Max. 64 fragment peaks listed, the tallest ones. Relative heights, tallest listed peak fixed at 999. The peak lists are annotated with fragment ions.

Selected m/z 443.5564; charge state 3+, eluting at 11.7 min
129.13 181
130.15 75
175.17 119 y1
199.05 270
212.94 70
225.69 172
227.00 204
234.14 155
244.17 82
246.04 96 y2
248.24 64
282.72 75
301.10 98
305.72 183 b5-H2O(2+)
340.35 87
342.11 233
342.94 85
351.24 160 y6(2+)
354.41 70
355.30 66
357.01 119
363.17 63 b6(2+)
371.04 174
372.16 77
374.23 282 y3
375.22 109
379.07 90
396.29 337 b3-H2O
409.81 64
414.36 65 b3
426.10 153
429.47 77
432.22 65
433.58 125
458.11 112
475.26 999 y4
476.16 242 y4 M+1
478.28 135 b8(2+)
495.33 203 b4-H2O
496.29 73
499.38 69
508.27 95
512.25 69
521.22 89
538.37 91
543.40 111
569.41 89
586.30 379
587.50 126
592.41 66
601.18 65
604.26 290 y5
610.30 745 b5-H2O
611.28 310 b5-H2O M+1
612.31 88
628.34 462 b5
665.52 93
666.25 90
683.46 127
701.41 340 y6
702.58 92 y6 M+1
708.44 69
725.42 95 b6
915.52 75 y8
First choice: EQRVDPETQAR
Est. probability: 99%
Elemental formula: C53H89N19O21; Calculated monoisotopic mass: 1327.6480 Da; Precursor error: -0.5 ppm; Cleavages seen: 7 of 10; Observed mass: 1327.647 Da; Stretches of unproven order: E1-R3, V4-D5

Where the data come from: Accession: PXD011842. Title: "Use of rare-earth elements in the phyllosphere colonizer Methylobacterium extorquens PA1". The material is from Methylorubrum extorquens PA1. Conditions of this sample: strain: PA1; material: bacterial cells. The digest was prepared with trypsin. Run on Orbitrap Fusion, fragmented with HCD. Fragments were measured at unit resolution, so match them within 0.5 m/z.